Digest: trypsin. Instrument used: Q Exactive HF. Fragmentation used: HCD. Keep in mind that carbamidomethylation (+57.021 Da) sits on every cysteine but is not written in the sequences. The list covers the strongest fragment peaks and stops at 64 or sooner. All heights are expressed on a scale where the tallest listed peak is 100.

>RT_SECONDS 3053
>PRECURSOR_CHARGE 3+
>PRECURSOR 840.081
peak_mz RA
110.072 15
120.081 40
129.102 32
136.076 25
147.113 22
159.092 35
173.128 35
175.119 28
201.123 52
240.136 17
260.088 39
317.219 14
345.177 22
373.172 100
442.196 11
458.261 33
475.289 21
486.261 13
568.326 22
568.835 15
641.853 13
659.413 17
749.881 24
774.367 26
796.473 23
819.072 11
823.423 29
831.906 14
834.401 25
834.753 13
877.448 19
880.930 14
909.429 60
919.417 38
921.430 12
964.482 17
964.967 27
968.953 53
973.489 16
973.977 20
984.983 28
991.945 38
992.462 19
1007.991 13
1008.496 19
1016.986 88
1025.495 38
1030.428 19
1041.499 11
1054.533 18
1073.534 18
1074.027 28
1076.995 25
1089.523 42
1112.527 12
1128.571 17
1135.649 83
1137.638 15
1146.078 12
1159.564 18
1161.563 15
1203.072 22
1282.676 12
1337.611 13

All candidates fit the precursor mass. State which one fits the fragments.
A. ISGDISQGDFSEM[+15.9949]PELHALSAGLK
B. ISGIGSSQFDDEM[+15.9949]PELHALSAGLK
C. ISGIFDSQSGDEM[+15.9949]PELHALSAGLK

Which one? A, ISGDISQGDFSEM[+15.9949]PELHALSAGLK.

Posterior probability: 90%
Peak assignments: 147.113 is y1; 317.219 is y3; 475.289 is y5; 659.413 is y7; 796.473 is y8; 1135.649 is y11; 568.326 is y11 2+; 1282.676 is y12; 641.853 is y12 2+; 749.881 is y14 2+; 823.423 is y15 2+; 880.930 is y16 2+; 909.429 is y17 2+; 973.489 is y18 2+; 1016.986 is y19 2+; 1073.534 is y20 2+; 1159.564 is y22 2+; 1203.072 is y23 2+; 201.123 is b2; 373.172 is b4; 486.261 is b5; 129.102 is y1-H2O; 458.261 is y5-NH3; 877.448 is y17-CH4SO 2+; 964.482 is y18-H2O 2+; 964.967 is y18-NH3 2+; 984.983 is y19-CH4SO 2+; 1007.991 is y19-H2O 2+; 240.136 is b3-H2O; 173.128 is a2; 345.177 is a4; 834.401 is prec-NH3 3+; 260.088 is internal SGD; 110.072 is Imm-H; 120.081 is Imm-F; 1008.496 is y19-H2O 2+ 13C; 1074.027 is y20 2+ 13C